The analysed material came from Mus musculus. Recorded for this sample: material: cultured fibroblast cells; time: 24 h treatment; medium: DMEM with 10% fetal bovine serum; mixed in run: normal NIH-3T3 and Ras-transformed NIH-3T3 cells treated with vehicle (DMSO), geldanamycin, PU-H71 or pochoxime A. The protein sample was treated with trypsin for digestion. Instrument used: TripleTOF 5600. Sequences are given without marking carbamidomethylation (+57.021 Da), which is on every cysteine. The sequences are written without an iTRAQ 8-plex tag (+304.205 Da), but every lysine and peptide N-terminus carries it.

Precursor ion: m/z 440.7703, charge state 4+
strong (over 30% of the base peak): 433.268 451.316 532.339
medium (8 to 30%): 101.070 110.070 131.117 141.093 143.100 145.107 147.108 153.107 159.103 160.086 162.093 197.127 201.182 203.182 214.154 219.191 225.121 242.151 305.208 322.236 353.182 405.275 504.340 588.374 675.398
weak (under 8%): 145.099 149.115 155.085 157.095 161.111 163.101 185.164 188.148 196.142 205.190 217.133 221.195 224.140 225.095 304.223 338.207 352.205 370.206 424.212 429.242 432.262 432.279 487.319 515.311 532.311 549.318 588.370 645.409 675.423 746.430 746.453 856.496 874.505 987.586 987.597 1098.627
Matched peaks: 101.070 [imm(Q)], 110.070 [imm(H)], 338.207 [y3(2+)], 370.206 [internal-QLQ], 405.275 [a1], 429.242 [y5-NH3(2+)], 433.268 [b1], 451.316 [y1], 504.340 [a2], 515.311 [b2-NH3], 532.339 [b2], 549.318 [y7-H2O(2+)], 588.374 [y2], 675.398 [y3], 746.453 [y4], 856.496 [y5-H2O], 874.505 [y5], 987.586 [y6], 1098.627 [y7-NH3]
Assignment: QVLQLQASHK
Certainty: very strong
Calculated mass: 1759.0566 Da | Explained intensity: 42% | Precursor neutral mass: 1759.052 Da | Residues the ladder does not order: L3-Q4